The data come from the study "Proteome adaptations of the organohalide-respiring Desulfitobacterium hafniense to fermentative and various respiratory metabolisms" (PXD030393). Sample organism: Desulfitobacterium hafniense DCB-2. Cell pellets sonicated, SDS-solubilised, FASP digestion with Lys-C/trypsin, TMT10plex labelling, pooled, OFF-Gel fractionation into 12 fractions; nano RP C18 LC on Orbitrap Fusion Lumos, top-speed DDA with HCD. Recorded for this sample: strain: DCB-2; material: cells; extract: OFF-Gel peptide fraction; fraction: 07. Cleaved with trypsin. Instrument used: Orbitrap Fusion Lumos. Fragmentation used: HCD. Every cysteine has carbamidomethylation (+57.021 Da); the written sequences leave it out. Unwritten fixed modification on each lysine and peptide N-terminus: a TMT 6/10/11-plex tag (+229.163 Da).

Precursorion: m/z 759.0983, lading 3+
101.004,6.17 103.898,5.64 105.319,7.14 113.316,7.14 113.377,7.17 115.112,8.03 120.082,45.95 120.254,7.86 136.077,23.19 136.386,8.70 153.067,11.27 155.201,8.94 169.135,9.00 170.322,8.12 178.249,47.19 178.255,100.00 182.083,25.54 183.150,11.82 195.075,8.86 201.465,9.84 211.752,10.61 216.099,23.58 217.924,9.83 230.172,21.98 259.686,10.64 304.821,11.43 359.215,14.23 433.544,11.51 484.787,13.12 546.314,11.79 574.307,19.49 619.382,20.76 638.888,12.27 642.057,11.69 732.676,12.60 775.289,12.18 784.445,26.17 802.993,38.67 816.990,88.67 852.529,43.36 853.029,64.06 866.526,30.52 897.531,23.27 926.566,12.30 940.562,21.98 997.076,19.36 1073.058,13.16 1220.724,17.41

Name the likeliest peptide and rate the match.
EQSPLLALRPIGQVFNTY [near certain]

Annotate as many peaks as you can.
y1 (182.083) | b1 (359.215) | b3 (574.307) | b5 (784.445) | b6 (897.531) | b9^2 (619.382) | b13^2 (816.990) | b14^2 (866.526) | b16^2 (997.076) | b9-NH3 (1220.724) | a3 (546.314) | F immonium (120.082) | Y immonium (136.077) | whole tag (230.172)

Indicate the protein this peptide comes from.
DNA mismatch repair protein MutL (mutL, B8FWE6), residues 535 to 552.

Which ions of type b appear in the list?
b1, b3, b5, b6, b9, b13, b14 and b16.

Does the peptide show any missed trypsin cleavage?
No missed cleavages.